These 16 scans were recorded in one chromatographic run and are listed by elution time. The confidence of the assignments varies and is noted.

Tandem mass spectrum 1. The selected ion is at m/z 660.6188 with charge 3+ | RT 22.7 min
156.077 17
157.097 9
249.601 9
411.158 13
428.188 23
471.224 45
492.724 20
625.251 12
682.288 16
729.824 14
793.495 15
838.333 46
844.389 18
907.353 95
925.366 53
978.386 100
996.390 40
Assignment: no peptide assigned

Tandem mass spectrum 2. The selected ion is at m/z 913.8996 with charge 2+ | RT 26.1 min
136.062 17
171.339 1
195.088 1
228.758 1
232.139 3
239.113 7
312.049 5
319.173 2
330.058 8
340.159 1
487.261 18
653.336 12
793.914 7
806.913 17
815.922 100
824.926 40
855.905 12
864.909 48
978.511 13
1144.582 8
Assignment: THTTALAGRS(+79.97)PS(+79.97)PASGR
Certainty: 85%
Other candidates: something else, 15%
Modified residues: phosphorylation on S10 and phosphorylation on S12; Precursor error: -1.5 ppm
Ion assignments:
mz,ion
864.909,precursor-H3PO4^2
487.261,y5
978.511,b10-H3PO4
653.336,y7-H3PO4
239.113,b2
232.139,y2
319.173,y3
340.159,b3

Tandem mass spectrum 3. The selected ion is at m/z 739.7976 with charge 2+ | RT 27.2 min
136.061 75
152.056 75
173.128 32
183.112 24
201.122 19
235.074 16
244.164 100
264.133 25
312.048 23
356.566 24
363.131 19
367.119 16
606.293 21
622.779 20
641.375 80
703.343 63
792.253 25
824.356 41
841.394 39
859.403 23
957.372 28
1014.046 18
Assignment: VTSSM(+15.99)SS(+79.97)PSM(+15.99)QPK
Certainty: 65%
Other candidates: VTSSM(+15.99)S(+79.97)SPSM(+15.99)QPK, 25%
The site of the modification is ambiguous.
Ion assignments (first sequence):
mz,ion
244.164,y2
703.343,y6
173.128,a2
957.372,y8
183.112,b2-H2O
859.403,y8-H3PO4
606.293,y5
201.122,b2
363.131,int. SM(+15.99)Q

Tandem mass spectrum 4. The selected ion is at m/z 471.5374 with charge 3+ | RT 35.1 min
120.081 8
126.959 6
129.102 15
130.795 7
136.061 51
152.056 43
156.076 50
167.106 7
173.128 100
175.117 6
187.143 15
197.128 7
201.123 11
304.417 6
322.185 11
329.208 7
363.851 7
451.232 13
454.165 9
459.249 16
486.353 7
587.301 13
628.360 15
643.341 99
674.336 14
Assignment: S(+79.97)NTENLSQHFR
Certainty: 75%
Other candidates: SNT(+79.97)ENLSQHFR, 15%
The site of the modification is ambiguous.
Ion assignments (first sequence):
mz,ion
459.249,y3
674.336,y5
587.301,y4
451.232,y7^2
322.185,y2
120.081,Imm-F
175.117,y1

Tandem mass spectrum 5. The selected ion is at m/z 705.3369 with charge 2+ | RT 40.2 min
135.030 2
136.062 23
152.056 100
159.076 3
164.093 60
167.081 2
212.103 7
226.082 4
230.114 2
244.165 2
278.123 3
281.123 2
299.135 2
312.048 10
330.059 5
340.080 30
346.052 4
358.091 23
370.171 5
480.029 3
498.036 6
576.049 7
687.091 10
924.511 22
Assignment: ASAGTPSLSAGVS(+79.97)PK
Certainty: 60%
Other candidates: ASAGT(+79.97)PSLSAGVSPK, 10%; ASAGTPSLS(+79.97)AGVSPK, 10%; ASAGTPS(+79.97)LSAGVSPK, 5%
The site of the modification is ambiguous.
Ion assignments (first sequence):
mz,ion
924.511,y10-H3PO4
212.103,b3-H2O
370.171,b5-H2O
159.076,b2
244.165,y2
230.114,b3

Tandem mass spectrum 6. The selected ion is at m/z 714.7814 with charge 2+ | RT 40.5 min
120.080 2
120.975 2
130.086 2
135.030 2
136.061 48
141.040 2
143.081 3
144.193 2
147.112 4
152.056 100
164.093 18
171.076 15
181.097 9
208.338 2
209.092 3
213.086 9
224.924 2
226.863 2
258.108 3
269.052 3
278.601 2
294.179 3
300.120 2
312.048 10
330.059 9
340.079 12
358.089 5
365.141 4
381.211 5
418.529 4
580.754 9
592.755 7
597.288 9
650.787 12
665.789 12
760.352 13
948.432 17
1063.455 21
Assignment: ST(+79.97)PDSTYSESFK
Certainty: 65%
Other candidates: S(+79.97)TPDSTYSESFK, 35%
The site of the modification is ambiguous.
Ion assignments (first sequence):
mz,ion
1063.455,y9
948.432,y8
171.076,b2-H3PO4
760.352,y6
665.789,precursor-H3PO4^2
597.288,y5
580.754,y10^2
381.211,y3
147.112,y1
294.179,y2
269.052,b2
120.080,Imm-F
130.086,y1-NH3
300.120,int. PDS

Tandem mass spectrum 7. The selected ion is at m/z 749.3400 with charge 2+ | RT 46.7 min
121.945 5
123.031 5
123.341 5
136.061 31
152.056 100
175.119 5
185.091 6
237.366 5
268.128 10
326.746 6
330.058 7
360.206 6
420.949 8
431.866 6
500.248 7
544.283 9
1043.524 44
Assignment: SPTAPSVFS(+79.97)PTGNR
Certainty: 75%
Other candidates: SPTAPS(+79.97)VFSPTGNR, 15%
The site of the modification is ambiguous.
Ion assignments (first sequence):
mz,ion
1043.524,y10-H3PO4
268.128,b3-H2O
544.283,y5
185.091,b2
175.119,y1

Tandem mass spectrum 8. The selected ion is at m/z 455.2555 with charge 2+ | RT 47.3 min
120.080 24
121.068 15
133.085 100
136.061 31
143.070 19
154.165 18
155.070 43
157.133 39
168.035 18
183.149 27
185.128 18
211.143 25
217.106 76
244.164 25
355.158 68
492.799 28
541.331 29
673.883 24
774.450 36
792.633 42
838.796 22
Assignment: AEAPLPSPK
Certainty: 40%
Other candidates: something else, 60%
Ion assignments:
mz,ion
541.331,y5
244.164,y2

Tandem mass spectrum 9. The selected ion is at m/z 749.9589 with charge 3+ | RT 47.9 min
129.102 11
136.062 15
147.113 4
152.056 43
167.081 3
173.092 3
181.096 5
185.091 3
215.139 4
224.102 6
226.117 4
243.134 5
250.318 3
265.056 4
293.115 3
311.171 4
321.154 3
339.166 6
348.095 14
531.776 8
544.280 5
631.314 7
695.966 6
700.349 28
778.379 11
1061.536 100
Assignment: not identified

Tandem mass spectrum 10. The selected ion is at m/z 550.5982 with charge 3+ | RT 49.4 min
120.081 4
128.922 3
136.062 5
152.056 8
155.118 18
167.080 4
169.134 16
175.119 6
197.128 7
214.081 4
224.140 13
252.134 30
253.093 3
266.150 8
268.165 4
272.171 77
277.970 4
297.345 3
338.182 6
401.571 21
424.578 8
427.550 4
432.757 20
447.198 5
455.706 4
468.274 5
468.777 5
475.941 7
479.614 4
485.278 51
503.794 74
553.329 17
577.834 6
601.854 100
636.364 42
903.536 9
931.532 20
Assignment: S(+79.97)LS(+79.97)PVAAPPLREPR
Certainty: 99%
Other candidates: none
Modified residues: phosphorylation on S1 and phosphorylation on S3; Precursor error: -0.7 ppm
Ion assignments:
mz,ion
601.854,y11^2
272.171,y2
503.794,y9^2
636.364,y12-H3PO4^2
401.571,y11^3
432.757,y7^2
553.329,y10^2
169.134,int. PV-CO
266.150,int. APP
197.128,int. PV
175.119,y1
468.777,y8^2 isotope
468.274,y8^2
268.165,int. PVA
253.093,a2

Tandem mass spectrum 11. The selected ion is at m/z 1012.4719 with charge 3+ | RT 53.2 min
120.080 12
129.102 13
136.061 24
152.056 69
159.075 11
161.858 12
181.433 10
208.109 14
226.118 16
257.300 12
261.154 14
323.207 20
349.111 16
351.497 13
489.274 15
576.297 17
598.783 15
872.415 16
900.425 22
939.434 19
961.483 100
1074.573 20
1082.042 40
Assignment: TGSSS(+79.97)PPGGPPKPGSQLDSM(+15.99)LGSLQSDLNK
Certainty: 30%
Other candidates: TGSSSPPGGPPKPGS(+79.97)QLDSM(+15.99)LGSLQSDLNK, 10%; TGSSSPPGGPPKPGSQLDS(+79.97)M(+15.99)LGSLQSDLNK, 10%; TGSS(+79.97)SPPGGPPKPGSQLDSM(+15.99)LGSLQSDLNK, 5%; something else, 45%
The site of the modification is ambiguous.
Ion assignments (first sequence):
mz,ion
961.483,y9
1074.573,y10
323.207,int. PPK
576.297,y5
261.154,y2
129.102,y1-H2O
159.075,b2

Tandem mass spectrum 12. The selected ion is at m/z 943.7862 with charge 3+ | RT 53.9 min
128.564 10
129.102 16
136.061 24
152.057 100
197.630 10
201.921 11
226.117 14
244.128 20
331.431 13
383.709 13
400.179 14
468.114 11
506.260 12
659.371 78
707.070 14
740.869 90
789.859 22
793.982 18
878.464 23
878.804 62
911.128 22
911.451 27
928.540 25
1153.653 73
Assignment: KDLS(+79.97)LGLDDSRTNT(+79.97)PQGVLPSSQLK
Certainty: 20%
Other candidates: KDLSLGLDDS(+79.97)RTNT(+79.97)PQGVLPSSQLK, 15%; KDLSLGLDDSRT(+79.97)NT(+79.97)PQGVLPSSQLK, 10%; KDLS(+79.97)LGLDDS(+79.97)RTNTPQGVLPSSQLK, 5%; something else, 50%
The site of the modification is ambiguous.
Ion assignments (first sequence):
mz,ion
659.371,y6
1153.653,y11
928.540,y9
911.128,precursor-H3PO4^3
789.859,b14-H3PO4^2
244.128,b2
129.102,y1-H2O
226.117,b2-H2O

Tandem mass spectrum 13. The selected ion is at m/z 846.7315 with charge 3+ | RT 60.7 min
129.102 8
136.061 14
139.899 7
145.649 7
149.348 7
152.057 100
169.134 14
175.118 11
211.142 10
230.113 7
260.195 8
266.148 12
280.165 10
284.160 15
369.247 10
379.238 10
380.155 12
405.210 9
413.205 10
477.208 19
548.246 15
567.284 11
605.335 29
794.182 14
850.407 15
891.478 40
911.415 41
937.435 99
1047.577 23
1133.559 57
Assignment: LPS(+79.97)VPTVDSVSQDPVSNMSITER
Certainty: 65%
Other candidates: LPSVPTVDSVS(+79.97)QDPVSNMSITER, 10%; LPSVPTVDS(+79.97)VSQDPVSNMSITER, 10%; something else, 15%
The site of the modification is ambiguous.
Ion assignments (first sequence):
mz,ion
937.435,y8
1133.559,y10
605.335,y5
477.208,b4
850.407,y7
284.160,int. PVS
266.148,int. PVS-H2O
175.118,y1
567.284,y10^2
280.165,b3-H3PO4
379.238,b4-H3PO4
413.205,int. PTVD
211.142,b2
405.210,y3

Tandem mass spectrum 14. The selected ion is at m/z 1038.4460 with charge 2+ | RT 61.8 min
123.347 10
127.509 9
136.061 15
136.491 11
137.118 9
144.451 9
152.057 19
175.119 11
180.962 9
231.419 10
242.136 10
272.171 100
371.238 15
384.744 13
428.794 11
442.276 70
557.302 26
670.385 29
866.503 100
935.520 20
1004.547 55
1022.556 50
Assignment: AGMS(+79.97)SNQSISS(+79.97)PVLDAVPR
Certainty: 35%
Other candidates: AGMSS(+79.97)NQSISS(+79.97)PVLDAVPR, 30%; AGMSSNQS(+79.97)ISS(+79.97)PVLDAVPR, 30%
The site of the modification is ambiguous.
Ion assignments (first sequence):
mz,ion
272.171,y2
866.503,y8
442.276,y4
1022.556,y10-H3PO4
670.385,y6
557.302,y5
935.520,y9-H3PO4
371.238,y3
175.119,y1

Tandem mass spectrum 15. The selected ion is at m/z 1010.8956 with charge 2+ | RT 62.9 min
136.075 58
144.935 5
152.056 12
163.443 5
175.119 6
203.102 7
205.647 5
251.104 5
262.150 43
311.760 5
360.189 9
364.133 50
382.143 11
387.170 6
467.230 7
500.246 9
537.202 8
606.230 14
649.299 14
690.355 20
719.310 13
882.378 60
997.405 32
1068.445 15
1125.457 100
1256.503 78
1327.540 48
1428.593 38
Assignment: MSYLTAMGADYLS(+79.97)C(+57.02)DSR
Certainty: 98%
Other candidates: none
Modified residues: phosphorylation on S13 and carbamidomethylation on C14; Precursor error: -0.5 ppm
Ion assignments:
mz,ion
1125.457,y10-H3PO4
1256.503,y11-H3PO4
882.378,y7-H3PO4
136.075,Imm-Y
364.133,b3-H2O
1327.540,y12-H3PO4
262.150,y2
1428.593,y13-H3PO4
997.405,y8-H3PO4
1068.445,y9-H3PO4
606.230,y5-H3PO4
649.299,b6-H2O
719.310,y6-H3PO4
382.143,b3
537.202,y4
175.119,y1
251.104,int. SY

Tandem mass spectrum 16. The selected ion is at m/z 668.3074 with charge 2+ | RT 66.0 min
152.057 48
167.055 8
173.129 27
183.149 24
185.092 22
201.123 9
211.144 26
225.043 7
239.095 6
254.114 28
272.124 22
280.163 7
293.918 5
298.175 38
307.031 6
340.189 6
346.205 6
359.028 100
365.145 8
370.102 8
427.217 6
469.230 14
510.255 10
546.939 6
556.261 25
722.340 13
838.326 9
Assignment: SLPLSPELESS(+79.97)P
Certainty: 80%
Other candidates: SLPLSPELES(+79.97)SP, 10%
The site of the modification is ambiguous.
Ion assignments (first sequence):
mz,ion
298.175,b3
173.129,a2
556.261,int. PELES
272.124,y3-H3PO4
185.092,y2-H3PO4
469.230,int. PELE
201.123,b2
838.326,y7
370.102,y3
280.163,b3-H2O
340.189,int. PEL
427.217,int. LSPE

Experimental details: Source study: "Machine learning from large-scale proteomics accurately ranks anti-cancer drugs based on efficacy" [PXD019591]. Sample organism: Homo sapiens. enzyme=trypsin. Spectra from Q Exactive Plus.